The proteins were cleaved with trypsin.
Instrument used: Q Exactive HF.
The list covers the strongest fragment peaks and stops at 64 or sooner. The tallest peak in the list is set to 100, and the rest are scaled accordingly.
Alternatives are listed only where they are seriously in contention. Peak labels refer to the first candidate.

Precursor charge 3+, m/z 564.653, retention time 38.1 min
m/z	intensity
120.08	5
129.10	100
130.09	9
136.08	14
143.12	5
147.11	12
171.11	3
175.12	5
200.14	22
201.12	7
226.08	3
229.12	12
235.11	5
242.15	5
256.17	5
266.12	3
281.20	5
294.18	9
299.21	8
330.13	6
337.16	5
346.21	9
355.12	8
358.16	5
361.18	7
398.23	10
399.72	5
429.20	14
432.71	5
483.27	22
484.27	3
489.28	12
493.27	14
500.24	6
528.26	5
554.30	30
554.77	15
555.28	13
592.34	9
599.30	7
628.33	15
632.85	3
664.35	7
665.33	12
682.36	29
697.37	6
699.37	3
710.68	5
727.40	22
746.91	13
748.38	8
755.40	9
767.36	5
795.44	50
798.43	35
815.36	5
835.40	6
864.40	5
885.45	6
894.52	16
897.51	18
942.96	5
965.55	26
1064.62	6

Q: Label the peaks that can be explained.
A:
mz,ion
147.11,y1 +K
346.21,y3 +QA
483.27,y4 +H
554.30,y5 +A
682.36,y6 +Q
795.44,y7 +L
398.23,y7++
894.52,y8 +V
965.55,y9 +A
1064.62,y10 +V
632.85,y12++ +EA
697.37,y13++ +E
746.91,y14++ +V
200.14,b2 +AK
299.21,b3 +V
628.33,b6 +EEA
727.40,b7 +V
798.43,b8 +A
399.72,b8++
897.51,b9 +V
129.10,y1-H2O
130.09,y1-NH3
201.12,y2-NH3
665.33,y6-NH3
281.20,b3-H2O
143.12,AV-CO internal
171.11,AV internal
229.12,VE internal
242.15,LQ internal
266.12,HQ internal
330.13,EEA internal
337.16,QAH internal
358.16,VEE internal
429.20,VEEA internal

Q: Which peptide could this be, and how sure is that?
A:
1. AKVEEAVAVLQAHQAK (confidence 99%)

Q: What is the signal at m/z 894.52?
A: m/z 894.52 is y8: the last 8 residues (VLQAHQAK), charge 1+.

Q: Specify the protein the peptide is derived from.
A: Polyadenylate-binding protein (100113726, A0A7M7J6Q0), residues 606 to 621.

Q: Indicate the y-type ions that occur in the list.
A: y1, y3, y4, y5, y6, y7, y8, y9, y10, y12, y13 and y14.